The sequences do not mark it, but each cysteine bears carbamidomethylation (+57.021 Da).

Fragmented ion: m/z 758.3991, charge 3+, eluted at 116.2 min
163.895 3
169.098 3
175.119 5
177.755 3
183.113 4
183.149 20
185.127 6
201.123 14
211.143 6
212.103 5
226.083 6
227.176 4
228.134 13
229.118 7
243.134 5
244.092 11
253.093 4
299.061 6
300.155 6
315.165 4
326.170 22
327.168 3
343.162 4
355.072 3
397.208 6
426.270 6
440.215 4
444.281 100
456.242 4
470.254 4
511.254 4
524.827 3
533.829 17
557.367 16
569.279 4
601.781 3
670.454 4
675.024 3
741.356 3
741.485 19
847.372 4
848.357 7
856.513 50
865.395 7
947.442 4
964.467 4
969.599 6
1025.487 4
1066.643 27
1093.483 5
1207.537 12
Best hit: INTQCTFVENPLDALIPSLK (99%)
PTMs: only the fixed ones
Calculated monoisotopic mass: 2272.1773 Da
Precursor mass error: -0.8 ppm
Intensity explained: 86%
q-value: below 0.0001
Protein match: Histidine-binding periplasmic protein (hisJ, P0AEU2)
Location: 63-82
Measured neutral mass: 2272.175 Da
Peak assignments:
183.113	internal SL-H2O
183.149	internal PL-CO
185.127	internal AL
201.123	internal SL
211.143	internal PL
212.103	internal NP
226.083	internal EN-H2O
227.176	internal LI
228.134	b2
229.118	internal VE
244.092	internal EN
300.155	internal LDA
326.170	internal PLD
343.162	internal VEN
397.208	internal PLDA
426.270	y4-H2O
440.215	b4-NH3
444.281	y4
524.827	y10-H2O++
533.829	y10++
557.367	y5
670.454	y6
741.485	y7
847.372	b7-H2O
848.357	b7-NH3
856.513	y8
865.395	b7
947.442	b8-NH3
964.467	b8
969.599	y9
1066.643	y10
1093.483	b9
1207.537	b10

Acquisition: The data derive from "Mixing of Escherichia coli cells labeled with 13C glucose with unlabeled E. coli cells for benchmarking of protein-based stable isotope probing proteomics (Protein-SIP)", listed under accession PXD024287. The sample originates from Escherichia coli. Benchmark for protein-based stable isotope probing (Protein-SIP) algorithms. Escherichia coli was grown to near-complete labeling on M9 glucose in which 1% or 10% of the glucose was single-carbon (13C2) or fully labeled (13C1-6) 13C glucose, in triplicate cultures. Labeled cells were then mixed with unlabeled cells at fixed ratios (50% to 99% unlabeled) to test quantification of partial labeling. The sample: strain: K-12; material: cell pellet; medium: M9 minimal medium with glucose. Protein digestion was performed with trypsin. Fragment spectra were generated by HCD and measured on Q Exactive Plus.